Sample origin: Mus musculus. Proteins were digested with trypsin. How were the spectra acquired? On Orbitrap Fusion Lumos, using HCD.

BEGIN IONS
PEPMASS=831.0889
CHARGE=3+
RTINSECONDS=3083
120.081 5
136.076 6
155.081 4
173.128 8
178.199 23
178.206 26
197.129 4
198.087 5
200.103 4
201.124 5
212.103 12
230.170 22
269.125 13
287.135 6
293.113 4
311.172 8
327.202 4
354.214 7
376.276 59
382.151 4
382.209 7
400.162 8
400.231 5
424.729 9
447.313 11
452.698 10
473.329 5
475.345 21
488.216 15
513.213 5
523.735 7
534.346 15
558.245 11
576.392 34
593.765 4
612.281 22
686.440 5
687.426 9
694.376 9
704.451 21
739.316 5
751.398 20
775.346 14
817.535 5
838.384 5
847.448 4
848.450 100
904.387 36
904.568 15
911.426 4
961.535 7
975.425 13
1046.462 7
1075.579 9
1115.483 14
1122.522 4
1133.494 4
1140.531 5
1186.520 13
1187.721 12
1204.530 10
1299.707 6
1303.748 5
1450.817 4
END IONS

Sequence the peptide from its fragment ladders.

Neutral precursor mass: 2490.245 Da, from m/z 831.0889 at charge 3+.

The y ions, taken from the C-terminus, build up from water plus a proton (19.018):
y1 376.276: +357.258 = K(+229.16)
y2 447.313: +71.037 = A
y3 534.346: +87.033 = S
y4 694.376: +160.030 = C(+57.02)
y5 751.398: +57.022 = G
y6 848.450: +97.052 = P
y7 961.535: +113.085 = L/I
y8 1075.579: +114.044 = N
MH+ exceeds the last y ion by 1415.67, corresponding to a gap that this step does not resolve

b-ion ladder, read starting at the N-terminus, from a single proton (1.007):
b? 513.213: +512.206 = a gap that this step does not resolve
b? 612.281: +99.068 = V
b? 775.346: +163.065 = Y
b? 904.387: +129.041 = E
b? 975.425: +71.038 = A
b? 1046.462: +71.037 = A
b? 1133.494: +87.032 = S
b? 1204.530: +71.036 = A

Given the precursor mass, the b ion at 1204.530 and the y ion at 1075.579 break bonds that are 212.15 apart: possibly L/I + V

So far the sequence reads <512.206>VYEAASA<212.15>NLPGC[Carbamidomethyl]SAK[TMT6plex], with masses in place of the unread parts. L = Leu or Ile.

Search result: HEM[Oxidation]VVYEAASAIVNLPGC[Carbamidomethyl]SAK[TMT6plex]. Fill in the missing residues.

512.206 = HEM[Oxidation]V (calculated 512.205)
212.15 = IV (calculated 212.152)
The peptide's calculated mass is 2490.245 Da.

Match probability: 95%
Ions assigned: 136.076 -> imm(Y), 155.081 -> internal PG, 230.170 -> cleaved tag, 293.113 -> internal YE, 327.202 -> internal IVN, 376.276 -> y1, 382.209 -> internal NLPG, 424.729 -> y6++, 447.313 -> y2, 452.698 -> b7++, 488.216 -> b8++, 513.213 -> b4, 523.735 -> b9++, 534.346 -> y3, 558.245 -> b10-H2O++, 593.765 -> b11-H2O++, 612.281 -> b5, 694.376 -> y4, 751.398 -> y5, 775.346 -> b6, 848.450 -> y6, 904.387 -> b7, 911.426 -> b8-CH4SO, 961.535 -> y7, 975.425 -> b8, 1046.462 -> b9, 1075.579 -> y8, 1115.483 -> b10-H2O, 1133.494 -> b10, 1140.531 -> b11-CH4SO, 1186.520 -> b11-H2O, 1204.530 -> b11